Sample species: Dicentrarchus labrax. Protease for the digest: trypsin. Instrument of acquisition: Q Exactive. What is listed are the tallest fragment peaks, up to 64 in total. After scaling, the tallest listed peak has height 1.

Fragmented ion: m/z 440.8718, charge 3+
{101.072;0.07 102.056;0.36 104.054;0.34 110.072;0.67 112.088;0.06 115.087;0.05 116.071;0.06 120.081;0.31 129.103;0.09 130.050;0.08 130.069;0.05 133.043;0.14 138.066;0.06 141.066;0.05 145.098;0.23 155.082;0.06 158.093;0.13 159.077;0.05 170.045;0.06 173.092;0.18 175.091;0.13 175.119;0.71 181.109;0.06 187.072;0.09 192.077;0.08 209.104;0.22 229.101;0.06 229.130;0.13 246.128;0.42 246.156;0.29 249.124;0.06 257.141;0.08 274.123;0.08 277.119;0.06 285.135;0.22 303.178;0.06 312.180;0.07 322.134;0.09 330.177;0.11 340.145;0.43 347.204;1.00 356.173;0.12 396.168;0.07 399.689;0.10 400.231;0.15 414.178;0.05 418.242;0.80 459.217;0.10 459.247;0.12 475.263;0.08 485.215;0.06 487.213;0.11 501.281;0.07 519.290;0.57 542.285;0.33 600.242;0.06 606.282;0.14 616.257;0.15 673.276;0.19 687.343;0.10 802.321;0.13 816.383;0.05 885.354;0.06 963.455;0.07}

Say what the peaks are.
y(1)+ +R 175.119 | y(2)+ +A 246.156 | y(3)+ +T 347.204 | y(4)+ +A 418.242 | y(5)+ +T 519.290 | b(3)+ +MAH 340.145 | b(4)+ +F 487.213 | b(5)+ +E 616.257 | b(6)+ +G 673.276 | b(7)+ +E 802.321 | y(1)-NH3+ 158.093 | y(2)-NH3+ 229.130 | y(3)-NH3+ 330.177 | y(4)-H2O+ 400.231 | y(5)-H2O+ 501.281 | y(7)-H2O+ 687.343 | y(8)-H2O+ 816.383 | y(9)-H2O+ 963.455 | b(3)-H2O+ 322.134 | b(8)-H2O+ 885.354 | a(2)+ 175.091 | a(4)+ 459.217 | int TA-CO 145.098 | int TA-H2O 155.082 | int EG-CO 159.077 | int TA 173.092 | int AH-CO 181.109 | int EG 187.072 | int AH 209.104 | int FE-CO 249.124 | int HF-CO 257.141 | int FE 277.119 | int HF 285.135 | int AHF 356.173 | int HFE-H2O 396.168 | int HFE 414.178 | int AHFE 485.215 | imm E 102.056 | imm M 104.054 | imm H 110.072 | imm R-NH3 112.088 | imm F 120.081

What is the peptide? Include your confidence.
MAHFEGETATAR
Est. probability: 0.99
Runners-up: -